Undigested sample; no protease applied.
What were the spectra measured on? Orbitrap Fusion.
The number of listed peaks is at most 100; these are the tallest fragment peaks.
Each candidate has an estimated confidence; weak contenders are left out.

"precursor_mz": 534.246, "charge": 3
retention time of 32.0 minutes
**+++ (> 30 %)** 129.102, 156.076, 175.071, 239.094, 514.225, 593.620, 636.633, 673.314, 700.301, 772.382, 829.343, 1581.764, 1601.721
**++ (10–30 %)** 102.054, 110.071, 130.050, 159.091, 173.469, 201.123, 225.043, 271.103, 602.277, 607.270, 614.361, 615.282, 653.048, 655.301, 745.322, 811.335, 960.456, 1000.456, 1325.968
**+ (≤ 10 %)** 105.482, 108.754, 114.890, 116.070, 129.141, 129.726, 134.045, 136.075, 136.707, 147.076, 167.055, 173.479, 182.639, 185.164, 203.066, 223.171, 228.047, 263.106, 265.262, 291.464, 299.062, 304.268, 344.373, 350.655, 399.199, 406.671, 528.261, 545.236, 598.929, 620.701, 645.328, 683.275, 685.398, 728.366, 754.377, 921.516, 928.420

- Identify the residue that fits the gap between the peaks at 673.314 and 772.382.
  Spacing 99.068 -> valine (V), residue mass 99.068.

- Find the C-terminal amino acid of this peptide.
  It is histidine (H).

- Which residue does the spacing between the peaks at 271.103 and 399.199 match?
  Here the gap is 128.096, a match for lysine (K) with its residue mass of 128.095.

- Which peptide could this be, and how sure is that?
  DSGDKVAVEWDKDH
Confidence: high
Other contenders: none in contention

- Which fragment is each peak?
  102.054 imm(E)
110.071 imm(H)
156.076 y1
159.091 imm(W)
175.071 a2
203.066 b2
271.103 y2
350.655 y5 2+
399.199 y3
514.225 y4
545.236 int WDKD
602.277 b6
655.301 b7-H2O
673.314 b7
683.275 y5-NH3
700.301 y5
754.377 b8-H2O
772.382 b8
811.335 y6-H2O
829.343 y6
928.420 y7

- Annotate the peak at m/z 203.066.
  m/z 203.066 represents b2, namely the first 2 residues (DS), charge 1+.